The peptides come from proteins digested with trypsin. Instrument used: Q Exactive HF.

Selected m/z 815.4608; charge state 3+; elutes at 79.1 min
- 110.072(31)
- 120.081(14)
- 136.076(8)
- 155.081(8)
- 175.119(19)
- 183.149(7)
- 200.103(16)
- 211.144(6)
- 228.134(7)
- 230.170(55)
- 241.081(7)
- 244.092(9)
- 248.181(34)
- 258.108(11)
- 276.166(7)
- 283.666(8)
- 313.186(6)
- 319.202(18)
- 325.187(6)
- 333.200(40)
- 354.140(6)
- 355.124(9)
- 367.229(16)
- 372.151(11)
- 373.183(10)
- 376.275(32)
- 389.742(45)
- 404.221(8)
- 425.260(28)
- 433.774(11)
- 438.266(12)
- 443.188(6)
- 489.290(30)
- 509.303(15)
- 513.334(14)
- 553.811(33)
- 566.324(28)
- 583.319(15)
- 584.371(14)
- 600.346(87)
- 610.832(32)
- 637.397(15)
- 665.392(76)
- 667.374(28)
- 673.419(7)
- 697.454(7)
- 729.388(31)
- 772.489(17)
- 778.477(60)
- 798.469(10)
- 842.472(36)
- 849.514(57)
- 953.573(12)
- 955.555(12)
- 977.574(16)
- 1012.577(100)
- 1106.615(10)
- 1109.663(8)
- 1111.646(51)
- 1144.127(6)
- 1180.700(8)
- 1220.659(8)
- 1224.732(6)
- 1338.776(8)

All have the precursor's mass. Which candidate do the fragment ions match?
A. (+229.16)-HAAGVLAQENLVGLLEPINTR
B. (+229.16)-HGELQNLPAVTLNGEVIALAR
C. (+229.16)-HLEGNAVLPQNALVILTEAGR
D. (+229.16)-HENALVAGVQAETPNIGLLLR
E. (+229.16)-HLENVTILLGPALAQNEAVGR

A, sequence (+229.16)-HAAGVLAQENLVGLLEPINTR.

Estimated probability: 0.99
Annotation:
mz,ion
1012.577,y9
600.346,y5
665.392,b5
778.477,b6
849.514,b7
230.170,cleaved tag
1111.646,y10
389.742,b6²⁺
333.200,b5²⁺
842.472,y7
553.811,b9²⁺
610.832,b10²⁺
729.388,y6
110.072,imm(H)
489.290,b8²⁺
667.374,b11²⁺
425.260,b7²⁺
566.324,b4
175.119,y1
367.229,b1
200.103,internal AQ
977.574,b8
583.319,y5-NH3
637.397,a5
509.303,b3
955.555,y8
438.266,b2
258.108,internal QE
372.151,internal QEN
1106.615,b9
373.183,y3-NH3
244.092,internal EN
283.666,b4²⁺
1220.659,b10
1338.776,y12
228.134,internal NL
183.149,internal PI-CO
276.166,y2
354.140,internal QEN-H2O
325.187,internal PIN
211.144,internal PI
1224.732,y11
443.188,internal AQEN
313.186,internal LAQ